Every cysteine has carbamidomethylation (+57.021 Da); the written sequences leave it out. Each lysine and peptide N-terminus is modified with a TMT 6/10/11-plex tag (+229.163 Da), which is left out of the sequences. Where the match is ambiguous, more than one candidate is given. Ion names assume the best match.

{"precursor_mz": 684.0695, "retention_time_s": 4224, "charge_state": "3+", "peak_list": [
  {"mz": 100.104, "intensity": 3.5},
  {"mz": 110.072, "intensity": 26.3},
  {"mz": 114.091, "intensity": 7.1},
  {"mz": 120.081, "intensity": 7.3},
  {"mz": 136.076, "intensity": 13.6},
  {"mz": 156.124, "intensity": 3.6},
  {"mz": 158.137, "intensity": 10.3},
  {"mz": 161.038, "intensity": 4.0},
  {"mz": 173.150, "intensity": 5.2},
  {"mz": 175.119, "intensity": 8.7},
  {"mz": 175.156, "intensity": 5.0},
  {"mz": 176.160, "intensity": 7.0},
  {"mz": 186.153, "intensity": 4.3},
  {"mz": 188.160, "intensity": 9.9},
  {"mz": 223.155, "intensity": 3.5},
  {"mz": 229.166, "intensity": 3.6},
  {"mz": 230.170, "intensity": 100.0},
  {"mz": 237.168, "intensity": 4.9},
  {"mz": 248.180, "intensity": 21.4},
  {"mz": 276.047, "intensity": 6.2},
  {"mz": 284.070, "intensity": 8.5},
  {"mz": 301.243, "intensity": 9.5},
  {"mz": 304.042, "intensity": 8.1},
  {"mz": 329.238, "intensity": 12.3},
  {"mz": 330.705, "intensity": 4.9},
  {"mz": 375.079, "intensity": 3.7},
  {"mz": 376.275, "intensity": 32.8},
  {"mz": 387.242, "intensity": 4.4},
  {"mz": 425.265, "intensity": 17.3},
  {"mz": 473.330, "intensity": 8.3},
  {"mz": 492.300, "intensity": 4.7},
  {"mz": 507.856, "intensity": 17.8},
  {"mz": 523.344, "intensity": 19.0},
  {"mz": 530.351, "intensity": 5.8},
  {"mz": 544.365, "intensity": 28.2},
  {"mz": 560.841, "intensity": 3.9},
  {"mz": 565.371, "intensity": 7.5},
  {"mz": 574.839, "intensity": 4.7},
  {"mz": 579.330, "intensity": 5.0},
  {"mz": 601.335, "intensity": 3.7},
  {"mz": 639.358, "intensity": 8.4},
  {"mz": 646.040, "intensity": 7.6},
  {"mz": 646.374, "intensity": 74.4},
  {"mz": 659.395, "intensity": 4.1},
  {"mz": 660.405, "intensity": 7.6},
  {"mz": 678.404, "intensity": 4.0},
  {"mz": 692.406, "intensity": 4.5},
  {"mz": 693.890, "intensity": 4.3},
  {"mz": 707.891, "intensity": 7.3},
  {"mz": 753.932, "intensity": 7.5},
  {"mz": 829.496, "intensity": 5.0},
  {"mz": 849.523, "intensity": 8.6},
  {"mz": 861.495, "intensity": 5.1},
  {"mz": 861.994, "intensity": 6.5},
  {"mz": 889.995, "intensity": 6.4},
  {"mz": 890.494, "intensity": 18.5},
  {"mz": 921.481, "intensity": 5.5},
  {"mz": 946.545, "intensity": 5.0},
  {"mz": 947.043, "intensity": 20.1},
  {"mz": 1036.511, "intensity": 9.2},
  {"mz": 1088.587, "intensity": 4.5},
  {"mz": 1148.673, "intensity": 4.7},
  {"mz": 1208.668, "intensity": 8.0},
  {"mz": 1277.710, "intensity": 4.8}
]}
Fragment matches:
| m/z | ion |
|---|---|
| 376.275 | y1 |
| 544.365 | y3 |
| 507.856 | y5++ |
| 565.371 | y6++ |
| 861.495 | y11++ |
| 329.238 | b1 |
| 492.300 | b2 |
| 579.330 | b3 |
| 921.481 | b6 |
| 1036.511 | b7 |
| 753.932 | b9++ |
| 301.243 | a1 |
| 678.404 | p-NH3+++ |
| 136.076 | immonium Y |
| 230.170 | tag ion |
| 861.994 | y11++ M+1 |
First choice: VYSLNDDLKPAK [90%]
Modifications: only the fixed ones; Theoretical neutral mass: 2049.2079 Da; Precursor error: -10.3 ppm; Bonds covered: 7 of 11; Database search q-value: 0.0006

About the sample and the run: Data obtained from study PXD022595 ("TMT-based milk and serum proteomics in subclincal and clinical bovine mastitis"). The sample was obtained from Bos taurus. Experimental condition: material: serum. The digestion used trypsin. Acquired on Q Exactive.